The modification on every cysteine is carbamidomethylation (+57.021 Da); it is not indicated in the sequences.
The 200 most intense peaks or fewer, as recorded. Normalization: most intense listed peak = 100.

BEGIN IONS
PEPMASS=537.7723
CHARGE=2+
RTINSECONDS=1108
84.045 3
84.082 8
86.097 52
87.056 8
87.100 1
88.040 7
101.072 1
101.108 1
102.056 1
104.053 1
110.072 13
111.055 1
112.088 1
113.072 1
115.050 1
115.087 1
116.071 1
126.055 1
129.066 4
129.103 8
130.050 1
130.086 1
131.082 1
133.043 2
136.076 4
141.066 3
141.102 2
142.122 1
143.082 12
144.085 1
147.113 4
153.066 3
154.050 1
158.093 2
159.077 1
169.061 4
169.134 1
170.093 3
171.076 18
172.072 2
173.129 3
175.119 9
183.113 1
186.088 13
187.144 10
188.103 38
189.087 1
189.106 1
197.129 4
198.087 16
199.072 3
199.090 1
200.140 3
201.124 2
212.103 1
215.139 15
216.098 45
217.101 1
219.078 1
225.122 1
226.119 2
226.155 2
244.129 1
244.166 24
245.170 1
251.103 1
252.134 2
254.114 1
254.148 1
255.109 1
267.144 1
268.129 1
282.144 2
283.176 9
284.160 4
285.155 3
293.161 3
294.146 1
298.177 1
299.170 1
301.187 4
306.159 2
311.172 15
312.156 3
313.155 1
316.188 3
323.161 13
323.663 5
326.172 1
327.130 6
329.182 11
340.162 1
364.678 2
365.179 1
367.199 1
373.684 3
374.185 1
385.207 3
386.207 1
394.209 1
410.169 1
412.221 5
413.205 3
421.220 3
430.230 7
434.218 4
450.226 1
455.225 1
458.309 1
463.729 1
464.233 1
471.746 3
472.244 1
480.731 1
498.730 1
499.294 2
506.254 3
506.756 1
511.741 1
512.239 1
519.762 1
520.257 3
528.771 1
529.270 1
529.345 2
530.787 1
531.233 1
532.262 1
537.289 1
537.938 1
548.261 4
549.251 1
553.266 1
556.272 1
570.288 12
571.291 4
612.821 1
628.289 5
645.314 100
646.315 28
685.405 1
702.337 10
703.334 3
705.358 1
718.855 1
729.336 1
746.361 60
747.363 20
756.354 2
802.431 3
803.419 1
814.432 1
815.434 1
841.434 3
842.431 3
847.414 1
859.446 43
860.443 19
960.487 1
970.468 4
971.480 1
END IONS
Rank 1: NTLTPNQMR
Est. probability: 99%
Molecular formula: C43H75N15O15S | Explained intensity: 67% | Cleavages seen: 8 of 8 | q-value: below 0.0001 | Protein match: GTPase Der (der, Q7N702) | Position in protein: 473-481 | Species: Photorhabdus laumondii
Annotated peaks:
645.314: y5
746.361: y6
86.097: immonium L/I
216.098: b2
859.446: y7
188.103: a2
646.315: y5 isotope
747.363: y6 isotope
860.443: y7 isotope
198.087: b2-H2O
311.172: b3-H2O
215.139: internal TL
323.161: y5²⁺
329.182: b3
187.144: internal TL-CO
175.119: y1
87.056: a1
430.230: b4
628.289: y5-NH3
412.221: b4-H2O
323.663: y5²⁺ isotope
301.187: a3
548.261: y4
434.218: y3
197.129: internal TL-H2O
316.188: internal TLT
312.156: b3-NH3
84.045: immonium Q-NH3
471.746: y8-H2O²⁺
841.434: y7-H2O
373.684: y6²⁺
842.431: y7-H2O isotope
199.072: b2-NH3
413.205: b4-NH3
421.220: y7-H2O²⁺
364.678: y6-H2O²⁺
306.159: y2
158.093: y1-NH3
217.101: b2 isotope
340.162: internal PNQ
960.487: y8
212.103: internal PN
729.336: y6-NH3
529.270: prec-H2O²⁺ isotope
365.179: y6-H2O²⁺ isotope
189.106: a2 isotope
101.072: immonium Q
298.177: internal TLT-H2O
531.233: y4-NH3
528.771: prec-H2O²⁺
199.090: b2-H2O isotope
374.185: y6²⁺ isotope
112.088: immonium R-NH3
313.155: internal TPN
472.244: y8-H2O²⁺ isotope
104.053: immonium M
87.100: immonium L/I isotope

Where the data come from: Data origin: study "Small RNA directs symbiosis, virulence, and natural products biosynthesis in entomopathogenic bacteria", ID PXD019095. The sample derives from Photorhabdus laumondii. Proteins were subjected to digestion with trypsin. Measurements were performed with Q Exactive as the instrument.